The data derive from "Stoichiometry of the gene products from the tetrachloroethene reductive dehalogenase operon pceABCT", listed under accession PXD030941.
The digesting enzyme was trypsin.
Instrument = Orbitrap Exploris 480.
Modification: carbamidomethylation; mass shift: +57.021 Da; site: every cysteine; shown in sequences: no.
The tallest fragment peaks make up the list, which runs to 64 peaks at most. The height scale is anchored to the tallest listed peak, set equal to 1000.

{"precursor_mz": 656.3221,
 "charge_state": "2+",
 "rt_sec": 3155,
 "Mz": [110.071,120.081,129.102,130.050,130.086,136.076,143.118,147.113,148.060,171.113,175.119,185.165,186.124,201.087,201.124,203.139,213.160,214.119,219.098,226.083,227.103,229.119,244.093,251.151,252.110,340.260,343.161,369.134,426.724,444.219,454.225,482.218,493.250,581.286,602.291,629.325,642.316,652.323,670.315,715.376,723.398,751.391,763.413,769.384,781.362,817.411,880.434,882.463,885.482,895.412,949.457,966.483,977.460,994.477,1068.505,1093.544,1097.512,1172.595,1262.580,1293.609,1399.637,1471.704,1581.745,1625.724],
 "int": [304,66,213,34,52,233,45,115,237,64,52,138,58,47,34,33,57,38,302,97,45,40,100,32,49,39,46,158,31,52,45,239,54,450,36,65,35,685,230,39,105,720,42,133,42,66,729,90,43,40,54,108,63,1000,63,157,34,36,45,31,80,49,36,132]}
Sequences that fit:
1. CAHLVAVENVAE: almost certain
Error: +0.6 ppm | Bond coverage: 9 of 11 | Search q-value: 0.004 | Order not shown by the fragments: C1-H3
Annotated peaks: Imm-H (110.071); y1-H2O (130.050); int VA-CO (143.118); y1 (148.060); int VA (171.113); int LV-CO (185.165); int NV-CO (186.124); y2-H2O (201.087); int VE-CO (201.124); int LV (213.160); int NV (214.119); y2 (219.098); int EN-H2O (226.083); int VE (229.119); int EN (244.093); int HL (251.151); int VEN (343.161); b3 (369.134); a4 (454.225); b4 (482.218); b5 (581.286); b6 (652.323); a7 (723.398); b7 (751.391); b8 (880.434); a9 (966.483); b9-NH3 (977.460); b9 (994.477); b10 (1093.544)